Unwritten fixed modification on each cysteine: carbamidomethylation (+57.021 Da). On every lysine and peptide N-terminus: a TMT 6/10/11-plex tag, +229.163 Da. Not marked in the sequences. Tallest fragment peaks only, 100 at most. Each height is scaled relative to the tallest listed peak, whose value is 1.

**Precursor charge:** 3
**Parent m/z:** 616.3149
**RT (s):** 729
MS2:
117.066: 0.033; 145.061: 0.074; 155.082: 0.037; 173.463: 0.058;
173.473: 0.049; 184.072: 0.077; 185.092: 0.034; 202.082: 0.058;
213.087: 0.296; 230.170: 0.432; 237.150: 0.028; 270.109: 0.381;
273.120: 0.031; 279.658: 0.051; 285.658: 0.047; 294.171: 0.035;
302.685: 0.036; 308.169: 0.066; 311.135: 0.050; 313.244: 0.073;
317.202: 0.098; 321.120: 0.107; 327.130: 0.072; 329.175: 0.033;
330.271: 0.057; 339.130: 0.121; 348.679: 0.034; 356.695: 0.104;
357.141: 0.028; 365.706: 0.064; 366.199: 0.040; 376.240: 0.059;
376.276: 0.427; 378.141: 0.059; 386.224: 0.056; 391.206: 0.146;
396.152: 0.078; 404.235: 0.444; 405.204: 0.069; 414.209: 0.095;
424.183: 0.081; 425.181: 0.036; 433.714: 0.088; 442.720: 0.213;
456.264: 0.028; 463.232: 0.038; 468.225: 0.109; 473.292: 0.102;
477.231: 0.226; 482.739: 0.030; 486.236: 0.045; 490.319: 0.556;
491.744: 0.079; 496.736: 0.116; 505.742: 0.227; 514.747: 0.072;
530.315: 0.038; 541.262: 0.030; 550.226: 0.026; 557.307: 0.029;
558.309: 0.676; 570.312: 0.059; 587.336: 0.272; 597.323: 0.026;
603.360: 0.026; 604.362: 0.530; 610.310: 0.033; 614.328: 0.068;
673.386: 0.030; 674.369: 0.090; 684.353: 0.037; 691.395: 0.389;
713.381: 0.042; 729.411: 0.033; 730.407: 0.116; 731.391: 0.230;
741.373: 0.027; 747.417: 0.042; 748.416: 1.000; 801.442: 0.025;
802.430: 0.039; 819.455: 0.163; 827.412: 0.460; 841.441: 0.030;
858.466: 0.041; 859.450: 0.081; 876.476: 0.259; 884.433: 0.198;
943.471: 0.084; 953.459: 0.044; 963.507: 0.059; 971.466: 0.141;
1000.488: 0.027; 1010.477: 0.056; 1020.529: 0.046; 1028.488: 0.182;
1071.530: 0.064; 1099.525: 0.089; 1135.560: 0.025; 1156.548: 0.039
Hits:
1) SSPGGPDGSGAGSNNK, 0.99
PTMs: only the fixed ones | Elemental formula: C69[13C]8H125N21[15N]2O29 | Calculated mass: 1845.9223 Da | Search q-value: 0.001 | Species: Chaetomium thermophilum | Precursor neutral mass: 1845.923 Da | Stretches of unproven order: P3-G4, G5-P6
Identified fragments: 376.276 y1, 490.319 y2, 604.362 y3, 302.685 y3^2, 691.395 y4, 748.416 y5, 819.455 y6, 876.476 y7, 963.507 y8, 1020.529 y9, 1135.560 y10, 317.202 b1, 404.235 b2, 558.309 b4, 827.412 b7, 884.433 b8, 971.466 b9, 1028.488 b10, 1099.525 b11, 1156.548 b12, 237.150 y2-NH3^2, 587.336 y3-NH3, 294.171 y3-NH3^2, 673.386 y4-H2O, 674.369 y4-NH3, 730.407 y5-H2O, 731.391 y5-NH3, 365.706 y5-H2O^2, 366.199 y5-NH3^2, 801.442 y6-H2O, 802.430 y6-NH3, 858.466 y7-H2O, 859.450 y7-NH3, 386.224 b2-H2O, 597.323 b5-H2O, 953.459 b9-H2O, 1010.477 b10-H2O, 376.240 a2, 473.292 a3, 530.315 a4, 943.471 a9, 1000.488 a10, 1071.530 a11, 610.310 parent-H2O^3, 117.066 internal GS-CO, 145.061 internal GS, 155.082 internal PG, 184.072 internal SN-H2O, 185.092 internal SP, 202.082 internal SN, 213.087 internal PD, 270.109 internal GPD, 273.120 internal GSGA, 327.130 internal GGPD, 357.141 internal PDGS, 424.183 internal PGGPD, 230.170 cleaved tag

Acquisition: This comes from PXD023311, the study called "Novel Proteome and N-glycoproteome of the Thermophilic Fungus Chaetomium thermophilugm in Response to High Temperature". The sample under study is from Thermochaetoides thermophila. Experimental condition: strain: CGMCC 3.17990; material: mycelium; medium: CCM medium; time: 3 days growth; temperature: 30, 50 and 55 °C mixed in one TMT set; fraction: 4. enzyme=trypsin. Tandem mass spectra were obtained on Q Exactive Plus by means of HCD fragmentation.